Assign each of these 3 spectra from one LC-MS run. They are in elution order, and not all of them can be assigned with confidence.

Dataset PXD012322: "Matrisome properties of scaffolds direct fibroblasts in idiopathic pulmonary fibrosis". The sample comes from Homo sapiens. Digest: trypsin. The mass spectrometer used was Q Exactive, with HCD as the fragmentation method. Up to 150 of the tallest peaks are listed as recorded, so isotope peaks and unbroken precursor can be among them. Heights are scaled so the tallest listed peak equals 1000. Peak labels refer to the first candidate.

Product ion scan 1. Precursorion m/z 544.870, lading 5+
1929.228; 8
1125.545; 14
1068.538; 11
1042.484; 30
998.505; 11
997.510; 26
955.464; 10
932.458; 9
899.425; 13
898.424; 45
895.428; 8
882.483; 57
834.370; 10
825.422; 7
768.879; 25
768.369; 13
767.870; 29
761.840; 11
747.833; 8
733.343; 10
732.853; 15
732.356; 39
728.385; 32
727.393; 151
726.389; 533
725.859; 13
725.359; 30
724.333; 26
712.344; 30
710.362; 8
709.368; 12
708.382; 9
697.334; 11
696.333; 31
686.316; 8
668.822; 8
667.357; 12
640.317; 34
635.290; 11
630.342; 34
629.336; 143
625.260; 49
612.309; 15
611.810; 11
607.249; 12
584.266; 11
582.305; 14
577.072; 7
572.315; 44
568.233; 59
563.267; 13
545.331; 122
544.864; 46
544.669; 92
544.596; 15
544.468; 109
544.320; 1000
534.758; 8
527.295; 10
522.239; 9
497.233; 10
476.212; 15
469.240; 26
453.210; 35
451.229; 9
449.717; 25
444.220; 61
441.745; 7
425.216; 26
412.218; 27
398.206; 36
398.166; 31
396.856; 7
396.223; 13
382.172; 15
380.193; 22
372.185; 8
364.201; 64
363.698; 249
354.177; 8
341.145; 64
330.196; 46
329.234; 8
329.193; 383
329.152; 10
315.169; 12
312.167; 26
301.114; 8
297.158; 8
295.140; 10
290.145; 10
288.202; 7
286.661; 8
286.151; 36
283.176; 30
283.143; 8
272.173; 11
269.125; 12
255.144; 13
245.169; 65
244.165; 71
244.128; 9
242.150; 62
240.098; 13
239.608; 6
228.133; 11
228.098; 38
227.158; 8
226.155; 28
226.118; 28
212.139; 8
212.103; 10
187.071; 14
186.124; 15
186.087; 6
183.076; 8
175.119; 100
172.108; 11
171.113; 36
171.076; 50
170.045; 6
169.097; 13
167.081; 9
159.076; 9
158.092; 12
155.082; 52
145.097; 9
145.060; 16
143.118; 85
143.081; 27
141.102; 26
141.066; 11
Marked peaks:
y1 +R	175.119
y4+++ +KPN	172.108
y5 +D	629.336
y5++	315.169
y6 +P	726.389
y6++	363.698
b2 +LG	171.113
y1-NH3	158.092
y5-NH3	612.309
y6-H2O	708.382
y6-NH3	709.368
y13-H2O++	728.385
a2	143.118
precursor^5	544.468
y6++ M+1	364.201
precursor^5 M+1	544.669
y5 M+1	630.342
y6 M+1	727.393
Peptide matches:
- LGC[Carbamidomethyl]LSHKSDSC[Carbamidomethyl]SDFTAILPDKPNR with an M+2 precursor (prob. 0.80)
Precursor neutral mass: 2719.314 Da (M+2 peak)

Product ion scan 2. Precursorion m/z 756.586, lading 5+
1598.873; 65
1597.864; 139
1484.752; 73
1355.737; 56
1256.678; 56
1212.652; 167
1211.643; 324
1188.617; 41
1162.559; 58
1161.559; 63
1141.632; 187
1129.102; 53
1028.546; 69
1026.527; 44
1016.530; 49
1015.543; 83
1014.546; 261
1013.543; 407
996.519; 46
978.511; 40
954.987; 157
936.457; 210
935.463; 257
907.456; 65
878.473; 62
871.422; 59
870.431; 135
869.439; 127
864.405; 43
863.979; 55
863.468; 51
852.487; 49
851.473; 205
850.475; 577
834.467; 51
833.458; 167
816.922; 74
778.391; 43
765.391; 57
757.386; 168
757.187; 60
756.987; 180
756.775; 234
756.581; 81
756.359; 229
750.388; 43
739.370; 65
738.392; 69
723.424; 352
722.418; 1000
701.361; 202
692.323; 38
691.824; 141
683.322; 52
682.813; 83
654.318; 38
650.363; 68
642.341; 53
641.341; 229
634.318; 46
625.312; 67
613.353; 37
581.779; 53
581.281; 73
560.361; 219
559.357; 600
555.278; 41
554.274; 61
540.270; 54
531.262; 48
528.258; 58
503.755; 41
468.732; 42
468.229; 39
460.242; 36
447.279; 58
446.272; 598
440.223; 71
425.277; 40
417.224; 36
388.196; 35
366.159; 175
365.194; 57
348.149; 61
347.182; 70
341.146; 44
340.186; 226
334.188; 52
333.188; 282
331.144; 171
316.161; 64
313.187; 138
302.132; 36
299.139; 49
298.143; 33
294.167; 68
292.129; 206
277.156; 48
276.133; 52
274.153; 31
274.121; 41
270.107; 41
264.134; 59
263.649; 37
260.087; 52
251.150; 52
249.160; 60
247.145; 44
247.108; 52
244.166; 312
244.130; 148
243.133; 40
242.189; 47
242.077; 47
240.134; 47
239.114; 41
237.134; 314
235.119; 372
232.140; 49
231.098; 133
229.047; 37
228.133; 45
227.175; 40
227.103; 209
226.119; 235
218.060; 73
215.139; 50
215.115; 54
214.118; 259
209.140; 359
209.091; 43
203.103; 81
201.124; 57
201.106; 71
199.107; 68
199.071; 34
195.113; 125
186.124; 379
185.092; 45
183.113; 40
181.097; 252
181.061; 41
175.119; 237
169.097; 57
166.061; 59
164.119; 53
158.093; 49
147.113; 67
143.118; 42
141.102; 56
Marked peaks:
y1 +R	175.119
y2 +G	232.140
y3 +T	333.188
y4 +L	446.272
y5 +L	559.357
y6 +Y	722.418
y7 +Q	850.475
y8 +Y	1013.543
y9 +K	1141.632
y10 +N[Deamidated]	1256.678
y11 +V	1355.737
y12 +E	1484.752
y13 +L	1597.864
y14++ +K	863.468
y17++ +C[Carbamidomethyl]GL	1028.546
b3 +MPH	366.159
b7	869.439
b8++ +H	503.755
b9++ +T	554.274
b11++ +EA	654.318
y1-NH3	158.093
y2-NH3	215.115
y3-NH3	316.161
y7-NH3	833.458
y7-NH3++	417.224
y8-NH3	996.519
b3-H2O	348.149
a2	201.106
precursor^5	756.581
LC[Carbamidomethyl]G internal	331.144
PHV internal	334.188
HVQ internal	365.194
HVQY internal	528.258
PHVQY internal	625.312
PHVQYI internal	738.392
y4 M+1	447.279
y5 M+1	560.361
y6 M+1	723.424
precursor^5 M+1	756.775
y7-NH3 M+1	834.467
y7 M+1	851.473
y8 M+1	1014.546
y8 M+2	1015.543
y13 M+1	1598.873
Peptide matches:
- MPHVQYIHTEASESLC[Carbamidomethyl]GLKLEVN[Deamidated]KYQYLLTGR (prob. 0.98)
Molecular formula: C168H264N44O51S2 | Intensity explained: 43% | Precursor neutral mass: 3777.894 Da

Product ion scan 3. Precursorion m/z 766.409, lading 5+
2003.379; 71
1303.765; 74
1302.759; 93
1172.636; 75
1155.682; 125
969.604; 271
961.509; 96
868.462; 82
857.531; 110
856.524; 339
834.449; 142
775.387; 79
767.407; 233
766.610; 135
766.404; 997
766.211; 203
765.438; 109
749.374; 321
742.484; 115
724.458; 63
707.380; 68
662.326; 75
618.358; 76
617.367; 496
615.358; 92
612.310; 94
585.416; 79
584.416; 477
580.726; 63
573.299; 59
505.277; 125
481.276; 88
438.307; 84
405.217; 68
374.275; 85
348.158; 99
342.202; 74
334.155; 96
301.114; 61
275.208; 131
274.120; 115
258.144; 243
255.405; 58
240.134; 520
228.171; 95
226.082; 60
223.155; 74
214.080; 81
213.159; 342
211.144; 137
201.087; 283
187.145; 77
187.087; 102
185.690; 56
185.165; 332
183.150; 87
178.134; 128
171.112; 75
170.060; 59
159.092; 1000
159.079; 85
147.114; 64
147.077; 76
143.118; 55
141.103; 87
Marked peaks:
y1 +K	147.114
y2 +K	275.208
y3 +V	374.275
y5 +PL	584.416
y7 +GT	742.484
y8 +N	856.524
y9 +I	969.604
y10 +W	1155.682
y11 +F	1302.759
b2 +VI	213.159
b3 +E	342.202
b5 +KF	617.367
b21+++	775.387
y7-H2O	724.458
a2	185.165
GI-CO internal	143.118
GI internal	171.112
PL-CO internal	183.150
AE internal	201.087
PL internal	211.144
VK internal	228.171
EK-H2O internal	240.134
EK internal	258.144
IC[Carbamidomethyl] internal	274.120
FW internal	334.155
AEF internal	348.158
PLVK internal	438.307
PAPVHI internal	615.358
Imm-W	159.092
y5 M+1	585.416
y8 M+1	857.531
y11 M+1	1303.765
Peptide matches:
- VIEKFPAPVHIC[Carbamidomethyl]VSWESSSGIAEFWINGTPLVKK with an M+2 precursor (prob. 0.90)
Molecular formula: C179H273N43O48S | Intensity explained: 60% | Precursor neutral mass: 3827.009 Da (M+2 peak)